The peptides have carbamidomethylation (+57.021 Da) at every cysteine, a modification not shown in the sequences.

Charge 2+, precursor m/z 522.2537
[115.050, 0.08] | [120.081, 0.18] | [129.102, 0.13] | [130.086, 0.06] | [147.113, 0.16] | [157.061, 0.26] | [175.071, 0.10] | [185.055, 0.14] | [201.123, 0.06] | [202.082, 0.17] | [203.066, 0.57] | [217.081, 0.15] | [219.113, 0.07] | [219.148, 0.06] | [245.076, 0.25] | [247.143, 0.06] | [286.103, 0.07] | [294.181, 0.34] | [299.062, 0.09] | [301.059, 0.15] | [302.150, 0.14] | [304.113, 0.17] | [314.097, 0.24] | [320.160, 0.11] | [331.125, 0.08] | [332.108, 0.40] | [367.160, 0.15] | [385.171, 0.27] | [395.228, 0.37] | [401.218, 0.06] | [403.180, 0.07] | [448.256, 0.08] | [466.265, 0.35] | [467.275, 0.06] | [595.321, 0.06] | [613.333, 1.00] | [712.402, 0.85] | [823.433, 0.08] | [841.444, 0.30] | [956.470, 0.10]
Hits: {"SN(deam)EVFATFK": "confident"}
Modified residues: deamidation on N2 | Chemical formula: C48H70N10O16 | Calculated mass: 1042.4971 Da | Precursor error: -4.1 ppm | Organism: Homo sapiens | Precursor neutral mass: 1042.493 Da
Assigned peaks:
147.113  y1
294.181  y2
395.228  y3
466.265  y4
613.333  y5
712.402  y6
841.444  y7
956.470  y8
203.066  b2
332.108  b3
129.102  y1-H2O
130.086  y1-NH3
448.256  y4-H2O
595.321  y5-H2O
823.433  y7-H2O
185.055  b2-H2O
314.097  b3-H2O
175.071  a2
304.113  a3
217.081  internal N(deam)E-CO
219.113  internal FA
219.148  internal VF-CO
245.076  internal N(deam)E
247.143  internal VF
302.150  internal FAT-H2O
320.160  internal FAT
120.081  imm. F

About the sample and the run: The sample was taken from Homo sapiens. Protease for the digest: trypsin. Fragmentation = HCD.